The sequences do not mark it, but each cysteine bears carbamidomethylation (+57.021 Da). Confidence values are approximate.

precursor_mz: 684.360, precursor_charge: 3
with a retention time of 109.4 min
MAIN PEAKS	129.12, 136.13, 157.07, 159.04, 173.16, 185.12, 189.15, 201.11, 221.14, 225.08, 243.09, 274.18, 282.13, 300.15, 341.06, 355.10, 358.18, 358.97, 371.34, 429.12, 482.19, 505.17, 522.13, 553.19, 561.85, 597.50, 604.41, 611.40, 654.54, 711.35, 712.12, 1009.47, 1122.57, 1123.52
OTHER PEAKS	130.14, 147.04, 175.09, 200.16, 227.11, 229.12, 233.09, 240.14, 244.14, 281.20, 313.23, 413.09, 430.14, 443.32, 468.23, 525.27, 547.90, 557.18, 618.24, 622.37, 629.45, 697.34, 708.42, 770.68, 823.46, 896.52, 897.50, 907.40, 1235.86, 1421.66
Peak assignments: 1122.57 -> b11, 561.85 -> b11++, 711.35 -> b14++, 1123.52 -> b11 iso1, 173.16 -> a2, 201.11 -> b2, 300.15 -> b3, 189.15 -> y2, 1009.47 -> b10, 505.17 -> b10++, 282.13 -> b3-H2O, 708.42 -> a7, 618.24 -> b12++, 1421.66 -> b14, 823.46 -> b8, 896.52 -> b17++
Putative peptide: LSVGIEHSADLLADLEQALG
Estimated probability: 90%
Theoretical neutral mass: 2050.0582 Da; Matched intensity: 32%; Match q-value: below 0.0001; Organism: Mycolicibacterium smegmatis; Precursor neutral mass: 2050.058 Da

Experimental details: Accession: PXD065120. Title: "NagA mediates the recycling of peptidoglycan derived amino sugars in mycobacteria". In terms of species, the sample is from Mycolicibacterium smegmatis. Experimental condition: material: whole cells; medium: Middlebrook 7H9; time: mid-exponential phase (OD600 0.8); genotype: wild type. Proteins were digested with trypsin. Analysis was carried out on Orbitrap Fusion. Low-resolution MS/MS; allow 0.5 m/z on fragment masses.